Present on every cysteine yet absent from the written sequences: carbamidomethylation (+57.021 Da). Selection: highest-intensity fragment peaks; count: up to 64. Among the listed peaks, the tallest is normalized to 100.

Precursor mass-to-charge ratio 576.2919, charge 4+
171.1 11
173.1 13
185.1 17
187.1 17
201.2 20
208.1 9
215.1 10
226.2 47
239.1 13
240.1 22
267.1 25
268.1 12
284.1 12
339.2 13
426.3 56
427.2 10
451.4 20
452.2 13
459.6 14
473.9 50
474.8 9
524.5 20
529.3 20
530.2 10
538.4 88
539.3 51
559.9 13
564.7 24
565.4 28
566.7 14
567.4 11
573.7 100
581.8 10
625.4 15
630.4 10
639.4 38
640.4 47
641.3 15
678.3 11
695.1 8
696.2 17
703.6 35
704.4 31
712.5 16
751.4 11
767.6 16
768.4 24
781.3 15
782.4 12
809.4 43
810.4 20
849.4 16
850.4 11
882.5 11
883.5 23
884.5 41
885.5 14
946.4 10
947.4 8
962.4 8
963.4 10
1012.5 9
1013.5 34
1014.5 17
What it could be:
1. EDDR[Label:13C(6)15N(4)]VAIHEAMEQQTISIAK[Label:13C(6)15N(2)] | very high, 99%
Modified residues: a heavy SILAC label on R4 and a heavy SILAC label on K20; Calculated mass: 2301.1390 Da; Matched intensity: 51%; Source protein: DNA replication licensing factor MCM5 (MCM5, P33992); Residues: 452-471; Protein's organism: Homo sapiens; Observed mass: 2301.138 Da; Order not shown by the fragments: E1-A6, A19-K20
Identified fragments: b10(2+) (573.7), b9(2+) (538.4), y4 (426.3), y5 (539.3), b8(2+) (473.9), y2 (226.2), y6 (640.4), b7 (809.4), b11(2+) (639.4), b12(2+) (703.6), y7 (768.4), b7 isotope (810.4), b6 (696.2), y6 isotope (641.3), y3 (339.2), b15(2+) (882.5), y7-17 (751.4), b6-18 (678.3), y4 isotope (427.2), b8 (946.4), b11-18(2+) (630.4), y2-18 (208.1)

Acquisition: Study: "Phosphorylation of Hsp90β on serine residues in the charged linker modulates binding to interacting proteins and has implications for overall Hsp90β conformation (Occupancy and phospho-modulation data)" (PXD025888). Species: Homo sapiens. These spectra were measured on Orbitrap Fusion. Low-resolution MS/MS; allow 0.5 m/z on fragment masses.